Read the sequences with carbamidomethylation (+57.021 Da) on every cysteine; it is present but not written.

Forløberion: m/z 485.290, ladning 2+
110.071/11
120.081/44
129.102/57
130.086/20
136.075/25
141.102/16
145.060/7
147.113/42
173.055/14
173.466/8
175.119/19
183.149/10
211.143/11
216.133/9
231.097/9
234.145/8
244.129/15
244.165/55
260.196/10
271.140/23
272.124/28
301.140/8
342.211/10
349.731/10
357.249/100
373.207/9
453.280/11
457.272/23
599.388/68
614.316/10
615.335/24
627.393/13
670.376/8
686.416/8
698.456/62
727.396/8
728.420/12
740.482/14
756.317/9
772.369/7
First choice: DGVVK(gg)PLK (confidence 99%)
Elemental formula: C43H76N12O13
Calculated mass: 968.5655 Da
Species: Mus musculus
Residues whose order the peaks leave open: D1-G2
Identified fragments:
110.071/11 none
120.081/44 none
129.102/57 y1-18
130.086/20 y1-17
136.075/25 none
141.102/16 none
145.060/7 a2
147.113/42 y1
173.055/14 b2
173.466/8 none
175.119/19 none
183.149/10 internal PL-28
211.143/11 internal PL
216.133/9 none
231.097/9 none
234.145/8 none
244.129/15 a3
244.165/55 none
260.196/10 y2
271.140/23 none
272.124/28 b3
301.140/8 none
342.211/10 internal VK(gg)
349.731/10 y5^2
357.249/100 y3
373.207/9 none
453.280/11 internal K(gg)PL
457.272/23 none
599.388/68 y4
614.316/10 none
615.335/24 none
627.393/13 none
670.376/8 none
686.416/8 none
698.456/62 y5
727.396/8 none
728.420/12 none
740.482/14 none
756.317/9 none
772.369/7 none

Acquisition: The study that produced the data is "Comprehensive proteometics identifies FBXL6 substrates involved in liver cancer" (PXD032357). Sample: Mus musculus. Sample details: material: liver tissue; health: normal tissue. The proteins were cleaved with trypsin. The spectra come from Orbitrap Fusion, and fragmentation was by HCD.